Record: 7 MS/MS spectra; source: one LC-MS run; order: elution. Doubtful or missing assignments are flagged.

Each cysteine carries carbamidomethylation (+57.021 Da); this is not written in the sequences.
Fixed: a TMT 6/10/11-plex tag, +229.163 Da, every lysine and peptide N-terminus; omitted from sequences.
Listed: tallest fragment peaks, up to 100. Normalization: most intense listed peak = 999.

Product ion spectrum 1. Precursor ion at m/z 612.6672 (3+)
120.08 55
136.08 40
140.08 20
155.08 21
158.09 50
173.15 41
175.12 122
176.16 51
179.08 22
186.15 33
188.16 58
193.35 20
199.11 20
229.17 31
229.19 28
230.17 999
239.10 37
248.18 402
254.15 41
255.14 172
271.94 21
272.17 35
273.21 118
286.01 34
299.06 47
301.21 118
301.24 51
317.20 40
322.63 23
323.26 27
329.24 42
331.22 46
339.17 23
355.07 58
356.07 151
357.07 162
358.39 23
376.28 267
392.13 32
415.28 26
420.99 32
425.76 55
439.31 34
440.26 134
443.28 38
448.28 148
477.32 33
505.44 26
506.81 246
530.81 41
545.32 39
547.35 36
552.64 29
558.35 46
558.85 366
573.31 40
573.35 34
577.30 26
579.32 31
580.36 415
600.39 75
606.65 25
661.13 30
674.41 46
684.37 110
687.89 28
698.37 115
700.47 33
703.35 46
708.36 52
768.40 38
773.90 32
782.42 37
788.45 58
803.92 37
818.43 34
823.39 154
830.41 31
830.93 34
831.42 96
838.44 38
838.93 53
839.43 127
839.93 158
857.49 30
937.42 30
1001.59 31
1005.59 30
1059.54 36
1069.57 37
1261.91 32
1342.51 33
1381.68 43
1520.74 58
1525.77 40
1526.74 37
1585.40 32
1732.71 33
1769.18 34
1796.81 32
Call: AFMEDNTKPAPR as its M+1 isotope
Probability: 99%
Not ruled out: none found
Mods: only the fixed ones
Chemical formula: C75[13C]8H133N19[15N]2O23S
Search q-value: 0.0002
Organism: Homo sapiens
Fragment matches: 175.12: y1 +R | 272.17: y2 +P | 440.26: y4 +PA | 506.81: y7²⁺ +NTK | 301.21: b1 +A | 448.28: b2 +F | 579.32: b3 +M | 708.36: b4 +E | 823.39: b5 +D | 937.42: b6 +N | 698.37: b8²⁺ +TK | 782.42: b10²⁺ +PA | 158.09: y1-NH3 | 255.14: y2-NH3 | 773.90: b10-NH3²⁺ | 273.21: a1 | 606.65: precursor-NH3³⁺ | 120.08: imm F | 230.17: tag ion

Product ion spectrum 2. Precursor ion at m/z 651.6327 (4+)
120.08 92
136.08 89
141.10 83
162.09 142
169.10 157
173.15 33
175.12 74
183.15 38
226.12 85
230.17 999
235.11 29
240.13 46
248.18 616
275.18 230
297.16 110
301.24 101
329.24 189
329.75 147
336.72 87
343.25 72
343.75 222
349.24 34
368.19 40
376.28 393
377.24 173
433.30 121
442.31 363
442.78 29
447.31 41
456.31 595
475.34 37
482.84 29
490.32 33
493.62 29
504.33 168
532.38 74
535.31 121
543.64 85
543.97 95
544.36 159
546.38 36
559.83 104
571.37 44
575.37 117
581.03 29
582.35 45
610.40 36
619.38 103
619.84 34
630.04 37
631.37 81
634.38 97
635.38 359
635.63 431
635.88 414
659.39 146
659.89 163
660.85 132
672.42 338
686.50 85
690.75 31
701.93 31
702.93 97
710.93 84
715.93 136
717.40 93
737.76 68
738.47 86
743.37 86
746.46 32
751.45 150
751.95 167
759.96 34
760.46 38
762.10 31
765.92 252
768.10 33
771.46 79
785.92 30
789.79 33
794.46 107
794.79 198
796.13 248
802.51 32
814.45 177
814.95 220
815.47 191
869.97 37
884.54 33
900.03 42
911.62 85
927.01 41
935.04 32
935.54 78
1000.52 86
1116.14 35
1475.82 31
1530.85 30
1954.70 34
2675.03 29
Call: VKPQPPLSDAYLSGM[+15.9949]PAK as its M+1 isotope
Probability: 90%
Not ruled out: none found
Mods: oxidation on M15
Chemical formula: C110[13C]12H199N24[15N]3O32S
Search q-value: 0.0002
Organism: Homo sapiens
Fragment matches: 376.28: y1 +K | 447.31: y2 +A | 544.36: y3 +P | 329.24: b1 +V | 686.50: b2 +K | 343.75: b2²⁺ | 911.62: b4 +PQ | 456.31: b4²⁺ | 710.93: b9²⁺ | 746.46: b10²⁺ +A | 884.54: b12²⁺ +YL | 771.46: y6-CH4SO | 701.93: b9-H2O²⁺ | 301.24: a1 | 635.38: precursor-CH4SO⁴⁺ | 136.08: imm Y | 230.17: tag ion | 635.63: precursor-CH4SO⁴⁺ iso1 | 635.88: precursor-CH4SO⁴⁺ iso2

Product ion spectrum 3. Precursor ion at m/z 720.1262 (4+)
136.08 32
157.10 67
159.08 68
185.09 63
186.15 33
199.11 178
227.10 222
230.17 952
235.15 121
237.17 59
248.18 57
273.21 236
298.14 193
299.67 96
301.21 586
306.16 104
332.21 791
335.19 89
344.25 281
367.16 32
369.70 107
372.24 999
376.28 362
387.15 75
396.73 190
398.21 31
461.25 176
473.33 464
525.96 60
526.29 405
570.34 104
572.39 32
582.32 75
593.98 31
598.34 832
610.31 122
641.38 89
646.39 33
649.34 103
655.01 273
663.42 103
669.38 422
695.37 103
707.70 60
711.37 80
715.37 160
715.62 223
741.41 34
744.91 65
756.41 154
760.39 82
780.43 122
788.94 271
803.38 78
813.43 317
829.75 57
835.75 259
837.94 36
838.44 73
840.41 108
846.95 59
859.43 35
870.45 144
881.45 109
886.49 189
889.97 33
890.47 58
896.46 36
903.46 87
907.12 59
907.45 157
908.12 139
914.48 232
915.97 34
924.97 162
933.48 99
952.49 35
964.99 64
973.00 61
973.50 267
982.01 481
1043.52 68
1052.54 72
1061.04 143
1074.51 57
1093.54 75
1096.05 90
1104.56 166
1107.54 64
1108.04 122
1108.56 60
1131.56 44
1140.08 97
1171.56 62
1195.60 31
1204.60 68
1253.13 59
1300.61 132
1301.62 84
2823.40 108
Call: AAPEASGTPSSDAVSRLEEEMRK as its M+1 isotope
Probability: 99%
Not ruled out: none found
Mods: only the fixed ones
Chemical formula: C114[13C]8H204N32[15N]2O43S
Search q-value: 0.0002
Organism: Homo sapiens
Fragment matches: 376.28: y1 +K | 663.42: y3 +MR | 332.21: y3²⁺ | 396.73: y4²⁺ +E | 461.25: y5²⁺ +E | 582.32: y7²⁺ +LE | 788.94: y11²⁺ | 526.29: y11³⁺ | 889.97: y13²⁺ +SD | 933.48: y14²⁺ +S | 982.01: y15²⁺ +P | 655.01: y15³⁺ | 1061.04: y17²⁺ +GT | 707.70: y17³⁺ | 1104.56: y18²⁺ +S | 1140.08: y19²⁺ +A | 760.39: y19³⁺ | 1204.60: y20²⁺ +E | 1253.13: y21²⁺ +P | 835.75: y21³⁺ | 859.43: y22³⁺ +A | 301.21: b1 +A | 372.24: b2 +A | 598.34: b4 +PE | 669.38: b5 +A | 756.41: b6 +S | 813.43: b7 +G | 914.48: b8 +T | 1107.54: b20²⁺ | 646.39: y3-NH3 | 695.37: y9-NH3²⁺ | 744.91: y10-NH3²⁺ | 780.43: y11-NH3²⁺ | 837.94: y12-NH3²⁺ | 881.45: y13-NH3²⁺ | 924.97: y14-NH3²⁺ | 973.00: y15-H2O²⁺ | 973.50: y15-NH3²⁺ | 1052.54: y17-NH3²⁺ | 1096.05: y18-NH3²⁺ | 1131.56: y19-NH3²⁺ | 1195.60: y20-H2O²⁺ | 896.46: b8-H2O | 273.21: a1 | 344.25: a2 | 570.34: a4 | 641.38: a5 | 886.49: a8 | 715.37: precursor-H2O⁴⁺ | 715.62: precursor-NH3⁴⁺ | 157.10: int PS-CO | 159.08: int AS | 185.09: int PS | 199.11: int TP | 227.10: int PE | 298.14: int APE | 387.15: int PSSD | 230.17: tag ion | 838.44: y12-NH3²⁺ iso1 | 890.47: y13²⁺ iso1 | 1108.04: b20²⁺ iso1

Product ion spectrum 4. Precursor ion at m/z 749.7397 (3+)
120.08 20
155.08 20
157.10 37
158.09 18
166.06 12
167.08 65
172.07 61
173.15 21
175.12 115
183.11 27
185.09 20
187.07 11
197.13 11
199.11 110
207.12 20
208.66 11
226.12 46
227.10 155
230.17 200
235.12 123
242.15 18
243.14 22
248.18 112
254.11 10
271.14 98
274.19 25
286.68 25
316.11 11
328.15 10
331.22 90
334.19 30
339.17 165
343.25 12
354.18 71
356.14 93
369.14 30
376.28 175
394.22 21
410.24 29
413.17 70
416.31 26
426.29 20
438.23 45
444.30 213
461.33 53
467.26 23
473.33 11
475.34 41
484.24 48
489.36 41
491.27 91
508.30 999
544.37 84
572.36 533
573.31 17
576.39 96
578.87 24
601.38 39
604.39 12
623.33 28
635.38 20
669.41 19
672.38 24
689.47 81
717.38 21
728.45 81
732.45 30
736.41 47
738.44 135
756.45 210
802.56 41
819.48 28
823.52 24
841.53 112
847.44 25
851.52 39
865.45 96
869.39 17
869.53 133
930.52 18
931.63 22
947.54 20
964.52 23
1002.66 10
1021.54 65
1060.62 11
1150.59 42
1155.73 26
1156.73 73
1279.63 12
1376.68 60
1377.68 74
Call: TLQPSLPEEGVELDPHVR as its M+2 isotope
Probability: 99%
Not ruled out: none found
Mods: only the fixed ones
Chemical formula: C96[13C]4H162N25[15N]O32
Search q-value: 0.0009
Organism: Homo sapiens
Fragment matches: 175.12: y1 +R | 274.19: y2 +V | 508.30: y4 +PH | 623.33: y5 +D | 736.41: y6 +L | 865.45: y7 +E | 964.52: y8 +V | 1021.54: y9 +G | 1150.59: y10 +E | 1279.63: y11 +E | 1376.68: y12 +P | 331.22: b1 +T | 444.30: b2 +L | 572.36: b3 +Q | 669.41: b4 +P | 756.45: b5 +S | 869.53: b6 +L | 158.09: y1-NH3 | 394.22: y3-NH3 | 491.27: y4-NH3 | 847.44: y7-H2O | 426.29: b2-H2O | 738.44: b5-H2O | 851.52: b6-H2O | 416.31: a2 | 544.37: a3 | 728.45: a5 | 841.53: a6 | 157.10: int GV | 167.08: int PS-H2O | 185.09: int PS | 187.07: int EG | 199.11: int PE-CO | 207.12: int PH-CO | 226.12: int QP | 227.10: int PE | 235.12: int PH | 242.15: int LQ | 316.11: int EEG | 334.19: int PHV | 356.14: int PEE | 413.17: int PEEG | 230.17: tag ion | 1377.68: y12 iso1

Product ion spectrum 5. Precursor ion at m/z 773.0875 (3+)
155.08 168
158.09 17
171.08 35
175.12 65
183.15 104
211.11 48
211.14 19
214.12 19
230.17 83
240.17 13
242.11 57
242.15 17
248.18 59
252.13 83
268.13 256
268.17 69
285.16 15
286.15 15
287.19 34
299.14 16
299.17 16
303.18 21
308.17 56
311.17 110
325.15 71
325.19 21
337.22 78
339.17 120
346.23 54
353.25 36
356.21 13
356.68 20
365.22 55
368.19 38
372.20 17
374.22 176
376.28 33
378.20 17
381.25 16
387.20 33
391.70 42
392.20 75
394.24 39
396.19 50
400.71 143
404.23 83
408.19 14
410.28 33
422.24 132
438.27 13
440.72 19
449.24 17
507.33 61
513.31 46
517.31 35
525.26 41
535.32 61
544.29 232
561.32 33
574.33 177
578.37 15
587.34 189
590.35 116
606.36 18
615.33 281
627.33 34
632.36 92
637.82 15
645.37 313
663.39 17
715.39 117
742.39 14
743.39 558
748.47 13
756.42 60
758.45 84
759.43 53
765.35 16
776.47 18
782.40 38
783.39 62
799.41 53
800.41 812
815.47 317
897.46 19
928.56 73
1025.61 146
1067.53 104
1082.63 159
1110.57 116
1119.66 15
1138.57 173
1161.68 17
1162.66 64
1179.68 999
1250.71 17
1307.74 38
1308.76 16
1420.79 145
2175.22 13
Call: GSP[+15.9949]GAQGPP[+15.9949]GAPGPLGIAGITGAR
Probability: 75%
Not ruled out: none found
Fragment matches: 175.12: y1 +R | 303.18: y3 +GA | 404.23: y4 +T | 517.31: y5 +I | 574.33: y6 +G | 645.37: y7 +A | 758.45: y8 +I | 815.47: y9 +G | 928.56: y10 +L | 1025.61: y11 +P | 513.31: y11²⁺ | 1082.63: y12 +G | 1179.68: y13 +P | 590.35: y13²⁺ | 1307.74: y15 +GA | 1420.79: y16 +P[+15.9949] | 759.43: y17²⁺ +P | 287.19: b1 +G | 374.22: b2 +S | 544.29: b4 +P[+15.9949]G | 615.33: b5 +A | 743.39: b6 +Q | 800.41: b7 +G | 897.46: b8 +P | 1067.53: b10 +P[+15.9949]G | 1138.57: b11 +A | 158.09: y1-NH3 | 286.15: y3-NH3 | 387.20: y4-NH3 | 1161.68: y13-H2O | 1162.66: y13-NH3 | 356.21: b2-H2O | 782.40: b7-H2O | 783.39: b7-NH3 | 346.23: a2 | 587.34: a5 | 715.39: a6 | 1110.57: a11 | 155.08: int GP | 171.08: int P[+15.9949]G | 183.15: int PL-CO | 211.11: int PP[+15.9949] | 211.14: int PL | 242.11: int P[+15.9949]GA | 242.15: int GIA | 252.13: int PGP | 268.13: int GPP[+15.9949] | 268.17: int GPL | 299.17: int GIAG | 325.15: int GPP[+15.9949]G | 325.19: int GPLG | 339.17: int PP[+15.9949]GA | 365.22: int PGPL | 381.25: int PLGI | 396.19: int QGPP[+15.9949] | 422.24: int PGPLG | 535.32: int PGPLGI | 230.17: tag ion

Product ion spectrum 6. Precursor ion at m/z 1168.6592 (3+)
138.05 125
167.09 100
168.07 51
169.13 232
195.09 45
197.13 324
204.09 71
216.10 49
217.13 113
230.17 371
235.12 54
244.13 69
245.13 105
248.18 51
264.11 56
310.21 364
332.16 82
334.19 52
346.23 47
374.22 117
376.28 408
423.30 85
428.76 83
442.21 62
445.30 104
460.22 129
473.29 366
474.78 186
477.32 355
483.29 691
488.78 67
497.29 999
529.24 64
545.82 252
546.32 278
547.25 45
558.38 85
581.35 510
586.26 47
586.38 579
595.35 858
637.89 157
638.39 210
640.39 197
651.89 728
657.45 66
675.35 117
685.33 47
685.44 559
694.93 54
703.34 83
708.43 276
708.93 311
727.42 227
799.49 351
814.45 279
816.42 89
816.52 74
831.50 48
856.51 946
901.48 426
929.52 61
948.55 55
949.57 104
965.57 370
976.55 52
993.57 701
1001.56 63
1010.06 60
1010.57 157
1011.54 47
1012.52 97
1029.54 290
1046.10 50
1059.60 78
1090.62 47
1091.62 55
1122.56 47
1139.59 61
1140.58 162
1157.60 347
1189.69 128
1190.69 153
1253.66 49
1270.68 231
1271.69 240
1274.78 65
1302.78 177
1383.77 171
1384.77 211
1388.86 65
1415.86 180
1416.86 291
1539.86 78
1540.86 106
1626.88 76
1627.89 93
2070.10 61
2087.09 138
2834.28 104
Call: GSVLVNGHPVLLPFSQSGVLIQQSSSYTK as its M+3 isotope
Probability: 99%
Not ruled out: none found
Mods: only the fixed ones
Chemical formula: C153[13C]8H260N38[15N]2O46
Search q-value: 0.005
Organism: Homo sapiens
Fragment matches: 376.28: y1 +K | 477.32: y2 +T | 640.39: y3 +Y | 727.42: y4 +S | 814.45: y5 +S | 901.48: y6 +S | 1029.54: y7 +Q | 1157.60: y8 +Q | 1270.68: y9 +I | 1383.77: y10 +L | 1539.86: y12 +GV | 1626.88: y13 +S | 374.22: b2 +GS | 473.29: b3 +V | 586.38: b4 +L | 685.44: b5 +V | 799.49: b6 +N | 856.51: b7 +G | 993.57: b8 +H | 497.29: b8²⁺ | 1090.62: b9 +P | 545.82: b9²⁺ | 1189.69: b10 +V | 595.35: b10²⁺ | 1302.78: b11 +L | 651.89: b11²⁺ | 1415.86: b12 +L | 708.43: b12²⁺ | 1010.06: b18²⁺ | 1059.60: b19²⁺ +V | 1011.54: y7-H2O | 1012.52: y7-NH3 | 1139.59: y8-H2O | 1140.58: y8-NH3 | 1253.66: y9-NH3 | 976.55: b8-NH3 | 488.78: b8-NH3²⁺ | 929.52: b16-NH3²⁺ | 1001.56: b18-NH3²⁺ | 346.23: a2 | 445.30: a3 | 558.38: a4 | 657.45: a5 | 965.57: a8 | 1274.78: a11 | 167.09: int GH-CO | 169.13: int PV-CO | 195.09: int GH | 197.13: int PV | 216.10: int SQ | 217.13: int PF-CO | 235.12: int HP | 244.13: int SGV | 245.13: int PF | 310.21: int PVL | 332.16: int PFS | 334.19: int HPV | 423.30: int PVLL | 460.22: int PFSQ | 483.29: int LIQQ | 547.25: int PFSQS | 230.17: tag ion | 546.32: b9²⁺ iso1 | 708.93: b12²⁺ iso1 | 1010.57: b18²⁺ iso1 | 1091.62: b9 iso1 | 1190.69: b10 iso1 | 1271.69: y9 iso1 | 1384.77: y10 iso1 | 1416.86: b12 iso1 | 1540.86: y12 iso1 | 1627.89: y13 iso1

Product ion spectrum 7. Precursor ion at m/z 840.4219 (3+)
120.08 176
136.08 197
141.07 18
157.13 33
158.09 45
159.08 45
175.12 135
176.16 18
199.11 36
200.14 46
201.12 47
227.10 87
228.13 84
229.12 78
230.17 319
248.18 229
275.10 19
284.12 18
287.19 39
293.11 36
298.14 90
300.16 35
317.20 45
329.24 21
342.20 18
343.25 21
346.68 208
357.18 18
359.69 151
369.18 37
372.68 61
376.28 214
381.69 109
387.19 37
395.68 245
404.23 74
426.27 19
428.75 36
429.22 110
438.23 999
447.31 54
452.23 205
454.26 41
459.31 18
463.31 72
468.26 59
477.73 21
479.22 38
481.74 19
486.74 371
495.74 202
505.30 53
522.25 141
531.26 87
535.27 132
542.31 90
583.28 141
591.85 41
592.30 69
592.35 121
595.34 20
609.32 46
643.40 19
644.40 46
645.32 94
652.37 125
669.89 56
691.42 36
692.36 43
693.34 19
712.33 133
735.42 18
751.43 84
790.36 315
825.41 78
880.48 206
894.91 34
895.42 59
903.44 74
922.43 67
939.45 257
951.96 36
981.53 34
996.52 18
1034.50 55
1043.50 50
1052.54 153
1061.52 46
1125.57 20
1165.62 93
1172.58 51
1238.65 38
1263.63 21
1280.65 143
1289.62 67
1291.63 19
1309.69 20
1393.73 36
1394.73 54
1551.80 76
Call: SSMGM[+15.9949]DISAIDLINIESFSSR as its M+1 isotope
Probability: 99%
Not ruled out: none found
Mods: oxidation on M5
Chemical formula: C103[13C]4H177N26[15N]O38S2
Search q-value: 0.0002
Organism: Homo sapiens
Fragment matches: 175.12: y1 +R | 583.28: y5 | 712.33: y6 +E | 825.41: y7 +I | 939.45: y8 +N | 1052.54: y9 +I | 1165.62: y10 +L | 1280.65: y11 +D | 1393.73: y12 +I | 1551.80: y14 +SA | 317.20: b1 +S | 404.23: b2 +S | 535.27: b3 +M | 592.30: b4 +G | 158.09: y1-NH3 | 479.22: y4-NH3 | 922.43: y8-NH3 | 1263.63: y11-NH3 | 790.36: b6-CH4SO | 903.44: b7-CH4SO | 1061.52: b9-CH4SO | 1289.62: b11-CH4SO | 300.16: int AID | 342.20: int IDL | 357.18: int NIE | 387.19: int DISA | 120.08: imm F | 230.17: tag ion | 1394.73: y12 iso1

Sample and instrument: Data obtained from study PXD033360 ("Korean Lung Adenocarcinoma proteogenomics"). Sample organism: Homo sapiens. Experimental condition: material: lung tissue; clinical group: never-smoker lung adenocarcinoma without EGFR or ALK alteration; extract: tryptic peptides, high-pH reversed-phase fraction, global proteome; fraction: 23. Enzyme used for proteolysis: trypsin. Instrument = Q Exactive; fragmentation = HCD.